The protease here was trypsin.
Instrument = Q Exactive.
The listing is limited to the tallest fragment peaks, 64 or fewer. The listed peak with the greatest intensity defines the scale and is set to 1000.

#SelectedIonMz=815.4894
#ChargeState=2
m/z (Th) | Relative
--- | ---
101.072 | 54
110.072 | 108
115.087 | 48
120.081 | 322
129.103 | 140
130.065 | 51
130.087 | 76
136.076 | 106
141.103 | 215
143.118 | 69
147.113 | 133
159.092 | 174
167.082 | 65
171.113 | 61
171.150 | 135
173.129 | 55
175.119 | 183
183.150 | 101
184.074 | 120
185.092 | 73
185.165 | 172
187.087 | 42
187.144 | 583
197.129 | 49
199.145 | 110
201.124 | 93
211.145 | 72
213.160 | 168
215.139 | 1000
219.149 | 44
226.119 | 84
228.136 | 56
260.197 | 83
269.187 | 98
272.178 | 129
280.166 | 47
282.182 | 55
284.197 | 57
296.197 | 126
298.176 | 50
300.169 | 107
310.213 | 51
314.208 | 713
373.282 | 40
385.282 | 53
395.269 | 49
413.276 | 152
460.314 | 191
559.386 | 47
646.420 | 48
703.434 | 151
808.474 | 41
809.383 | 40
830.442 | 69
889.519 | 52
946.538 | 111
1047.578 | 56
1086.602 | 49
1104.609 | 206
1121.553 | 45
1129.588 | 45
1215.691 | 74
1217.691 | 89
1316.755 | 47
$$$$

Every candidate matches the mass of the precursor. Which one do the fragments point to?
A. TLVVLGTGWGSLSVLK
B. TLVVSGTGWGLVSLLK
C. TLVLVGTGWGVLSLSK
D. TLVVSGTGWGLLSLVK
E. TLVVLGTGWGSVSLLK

E. Totals of matched b and y ions: 14 for A, 10 for B, 10 for C, 7 for D and 16 for E.

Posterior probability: 0.90
Peak labels:
b2	215.139
b3	314.208
a2	187.144
y11	1104.609
y4	460.314
imm W	159.092
internal LV-CO	185.165
internal LV	213.160
b4	413.276
y7	703.434
y1-H2O	129.103
internal VV-CO	171.150
y1	147.113
b3-H2O	296.197
y9	946.538
internal VV	199.145
internal SL	201.124
y12	1217.691
y2	260.197
y1-NH3	130.087
internal LG-CO	143.118
internal LG	171.113
y10	1047.578
internal SL-CO	173.129
a4	385.282
y8	889.519
y11-H2O	1086.602
b4-H2O	395.269
b2-H2O	197.129
y6	646.420
y13	1316.755
y5	559.386
y3	373.282